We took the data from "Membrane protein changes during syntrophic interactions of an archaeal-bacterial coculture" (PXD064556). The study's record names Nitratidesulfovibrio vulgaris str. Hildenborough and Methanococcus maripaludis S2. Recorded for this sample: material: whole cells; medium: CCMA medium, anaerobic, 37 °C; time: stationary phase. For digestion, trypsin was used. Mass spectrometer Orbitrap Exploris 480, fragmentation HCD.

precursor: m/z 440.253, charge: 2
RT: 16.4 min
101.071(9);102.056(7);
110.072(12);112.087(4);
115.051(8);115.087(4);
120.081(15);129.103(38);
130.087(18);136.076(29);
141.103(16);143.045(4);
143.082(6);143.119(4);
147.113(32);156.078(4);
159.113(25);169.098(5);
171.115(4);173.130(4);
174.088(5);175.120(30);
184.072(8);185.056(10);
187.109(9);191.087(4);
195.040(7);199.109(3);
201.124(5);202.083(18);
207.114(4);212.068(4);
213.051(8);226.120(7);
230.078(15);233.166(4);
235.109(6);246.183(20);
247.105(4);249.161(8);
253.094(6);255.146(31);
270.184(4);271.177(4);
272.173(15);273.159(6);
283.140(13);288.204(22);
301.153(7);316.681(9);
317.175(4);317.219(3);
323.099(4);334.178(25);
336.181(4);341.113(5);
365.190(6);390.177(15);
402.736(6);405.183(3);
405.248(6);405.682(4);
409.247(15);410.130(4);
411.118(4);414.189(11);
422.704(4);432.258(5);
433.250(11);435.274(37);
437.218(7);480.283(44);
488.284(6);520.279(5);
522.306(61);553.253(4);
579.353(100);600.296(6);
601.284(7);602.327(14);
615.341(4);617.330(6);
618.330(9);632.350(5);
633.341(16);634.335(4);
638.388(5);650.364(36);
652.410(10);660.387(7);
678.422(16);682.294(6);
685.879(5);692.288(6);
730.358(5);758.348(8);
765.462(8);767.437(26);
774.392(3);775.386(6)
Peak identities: 115.051 (b2); 129.103 (y1-H2O); 130.087 (y1-NH3); 136.076 (imm. Y); 147.113 (y1); 174.088 (a3); 184.072 (b3-H2O); 202.083 (b3); 246.183 (y2); 270.184 (int VVA); 273.159 (a4); 283.140 (b4-H2O); 301.153 (b4); 334.178 (int VAY); 402.736 (y8-H2O^2+); 409.247 (y3); 433.250 (int VVAY); 480.283 (y4); 579.353 (y5); 678.422 (y6); 765.462 (y7)
Potential peptides:
1. GGSVVAYVK (prob. 0.99)
Elemental formula: C40H66N10O12; Calculated monoisotopic mass: 878.4862 Da; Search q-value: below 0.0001; Protein: Indolepyruvate oxidoreductase subunit beta 2 (iorB2, Q6LZB5); Position in protein: 43-51
Further peaks fit a co-eluting peptide: AIHDYVEGNGLK (3+, m/z 439.23): 317.219 (y3); 437.218 (b4); 488.284 (y5); 617.330 (y6)